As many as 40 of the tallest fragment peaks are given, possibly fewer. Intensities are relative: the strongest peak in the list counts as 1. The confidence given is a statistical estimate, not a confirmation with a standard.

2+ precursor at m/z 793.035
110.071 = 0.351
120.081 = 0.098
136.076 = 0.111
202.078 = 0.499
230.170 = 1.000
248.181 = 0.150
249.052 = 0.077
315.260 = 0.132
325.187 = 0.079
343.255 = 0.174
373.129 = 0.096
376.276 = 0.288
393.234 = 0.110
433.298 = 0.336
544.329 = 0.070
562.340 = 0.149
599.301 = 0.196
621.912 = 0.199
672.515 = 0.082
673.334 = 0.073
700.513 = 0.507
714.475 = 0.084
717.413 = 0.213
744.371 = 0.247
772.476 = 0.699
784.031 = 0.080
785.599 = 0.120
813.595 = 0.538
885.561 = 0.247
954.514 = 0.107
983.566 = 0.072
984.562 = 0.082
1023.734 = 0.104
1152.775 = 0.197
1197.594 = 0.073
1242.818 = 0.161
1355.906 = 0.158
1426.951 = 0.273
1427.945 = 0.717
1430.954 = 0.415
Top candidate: (tmt)-IK(tmt)LPIEGK(tmt) [near certain]
Modified residues: a TMT 6/10/11-plex tag on the N-terminus, a TMT 6/10/11-plex tag on K2 and a TMT 6/10/11-plex tag on K8
Elemental formula: C66[13C]12H136N13[15N]3O17
Calculated monoisotopic mass: 1584.0583 Da
Intensity explained: 54%
Residues whose order the peaks leave open: P4-I5
Assignments: tag ion 230.170 | a1+ 315.260 | b1+ 343.255 | y1+ 376.276 | y2+ 433.298 | y3-H2O+ 544.329 | y3+ 562.340 | y7++ 621.912 | a2+ 672.515 | b2+ 700.513 | y5+ 772.476 | parent-H2O++ 784.031 | a3+ 785.599 | b3+ 813.595 | y6+ 885.561 | b5+ 1023.734 | b6+ 1152.775 | y7+ 1242.818

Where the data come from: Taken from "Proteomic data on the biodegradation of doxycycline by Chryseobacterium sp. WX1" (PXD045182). Sample origin: Chryseobacterium sp. P567. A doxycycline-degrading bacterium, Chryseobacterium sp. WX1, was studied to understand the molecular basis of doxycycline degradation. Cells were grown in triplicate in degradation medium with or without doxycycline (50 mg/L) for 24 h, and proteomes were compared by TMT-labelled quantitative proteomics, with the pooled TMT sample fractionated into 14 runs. Experimental condition: strain: WX1; material: cells; time: 24 h; medium: doxycycline degradation medium. Protease for the digest: trypsin. The fragmentation method was HCD, and the measurements were made on Orbitrap Exploris 480.